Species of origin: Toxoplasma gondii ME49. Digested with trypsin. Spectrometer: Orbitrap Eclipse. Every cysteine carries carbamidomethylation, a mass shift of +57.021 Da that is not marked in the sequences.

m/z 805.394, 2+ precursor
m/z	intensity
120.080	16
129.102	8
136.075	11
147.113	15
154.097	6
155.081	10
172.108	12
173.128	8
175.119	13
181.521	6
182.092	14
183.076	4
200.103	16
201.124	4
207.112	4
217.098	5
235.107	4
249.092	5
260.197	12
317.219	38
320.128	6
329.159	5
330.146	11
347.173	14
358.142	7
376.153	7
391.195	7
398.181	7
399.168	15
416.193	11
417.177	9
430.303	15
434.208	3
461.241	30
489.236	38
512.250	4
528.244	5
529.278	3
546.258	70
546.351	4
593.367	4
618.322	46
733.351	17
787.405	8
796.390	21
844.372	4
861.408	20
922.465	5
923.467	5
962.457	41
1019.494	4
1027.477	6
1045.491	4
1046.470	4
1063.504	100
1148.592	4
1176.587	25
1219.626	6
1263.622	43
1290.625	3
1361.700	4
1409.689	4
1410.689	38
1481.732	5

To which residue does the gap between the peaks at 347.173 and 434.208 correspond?
That is a gap of 87.035, so it matches serine (S) (residue mass 87.032).

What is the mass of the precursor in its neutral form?
1608.773 Da, found by subtracting 1.00728 from the m/z and multiplying the difference by 2.

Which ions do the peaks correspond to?
imm(F) (120.080), a2 (172.108), internal SI-CO (173.128), y1 (175.119), b2-H2O (182.092), b2-NH3 (183.076), b2 (200.103), internal SI (201.124), internal FS-CO (207.112), internal FS-H2O (217.098), internal FS (235.107), b3-H2O (329.159), b3-NH3 (330.146), b3 (347.173), y3 (391.195), b4-H2O (416.193), b4-NH3 (417.177), b4 (434.208), b5-H2O (529.278), y6 (618.322), y7 (733.351), prec-H2O²⁺ (796.390), y8 (861.408), y9 (962.457), y10-H2O (1045.491), y10-NH3 (1046.470), y10 (1063.504), y11 (1176.587), y12 (1263.622), y13 (1410.689), y14 (1481.732)

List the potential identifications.
QAFSITTQDGGISER
Match confidence: 0.99

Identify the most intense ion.
The signal at m/z 1063.504 is annotated y10: the last 10 residues (TTQDGGISER), charge 1+.

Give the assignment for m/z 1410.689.
m/z 1410.689 = y13; the last 13 residues (FSITTQDGGISER), charge 1+.

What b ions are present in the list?
b2, b3 and b4.

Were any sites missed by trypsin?
No site was missed.